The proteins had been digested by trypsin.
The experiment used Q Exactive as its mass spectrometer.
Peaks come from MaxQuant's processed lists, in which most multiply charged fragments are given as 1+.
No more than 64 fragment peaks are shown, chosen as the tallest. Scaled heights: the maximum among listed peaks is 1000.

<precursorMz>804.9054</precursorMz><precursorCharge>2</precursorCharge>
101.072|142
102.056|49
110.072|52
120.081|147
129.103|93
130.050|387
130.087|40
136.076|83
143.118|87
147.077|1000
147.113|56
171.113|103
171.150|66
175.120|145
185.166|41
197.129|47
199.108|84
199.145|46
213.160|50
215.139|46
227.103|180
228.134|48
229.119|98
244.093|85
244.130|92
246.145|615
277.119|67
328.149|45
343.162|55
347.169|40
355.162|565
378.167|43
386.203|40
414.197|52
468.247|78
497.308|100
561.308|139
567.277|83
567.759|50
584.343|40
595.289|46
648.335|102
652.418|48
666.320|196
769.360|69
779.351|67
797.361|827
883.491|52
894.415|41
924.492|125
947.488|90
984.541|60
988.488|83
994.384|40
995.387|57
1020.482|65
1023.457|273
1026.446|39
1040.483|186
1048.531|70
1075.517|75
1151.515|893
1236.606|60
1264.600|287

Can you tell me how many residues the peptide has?
Number of residues: 15.

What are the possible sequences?
  TGIEHGAMPEQIVVQ (98%)

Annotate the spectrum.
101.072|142 imm Q
102.056|49 imm E
110.072|52 imm H
120.081|147 unassigned
129.103|93 unassigned
130.050|387 y1-17
130.087|40 unassigned
136.076|83 unassigned
143.118|87 internal GI-28
147.077|1000 y1
147.113|56 unassigned
171.113|103 internal GI
171.150|66 internal VV-28
175.120|145 unassigned
185.166|41 internal IV-28
197.129|47 unassigned
199.108|84 internal PE-28
199.145|46 internal VV
213.160|50 internal IV
215.139|46 unassigned
227.103|180 internal PE
228.134|48 y2-18
229.119|98 y2-17
244.093|85 unassigned
244.130|92 unassigned
246.145|615 y2
277.119|67 unassigned
328.149|45 unassigned
343.162|55 unassigned
347.169|40 unassigned
355.162|565 internal PEQ
378.167|43 unassigned
386.203|40 unassigned
414.197|52 unassigned
468.247|78 internal PEQI
497.308|100 unassigned
561.308|139 unassigned
567.277|83 unassigned
567.759|50 unassigned
584.343|40 unassigned
595.289|46 b6
648.335|102 unassigned
652.418|48 unassigned
666.320|196 b7
769.360|69 unassigned
779.351|67 b8-18
797.361|827 b8
883.491|52 unassigned
894.415|41 b9
924.492|125 unassigned
947.488|90 unassigned
984.541|60 unassigned
988.488|83 unassigned
994.384|40 unassigned
995.387|57 unassigned
1020.482|65 unassigned
1023.457|273 b10
1026.446|39 unassigned
1040.483|186 unassigned
1048.531|70 unassigned
1075.517|75 unassigned
1151.515|893 b11
1236.606|60 a12
1264.600|287 b12

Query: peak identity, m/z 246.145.
Peak at m/z 246.145, assigned y2: the last 2 residues (VQ), charge 1+.

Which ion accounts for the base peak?
m/z 147.077 = y1; the last residue (Q), charge 1+.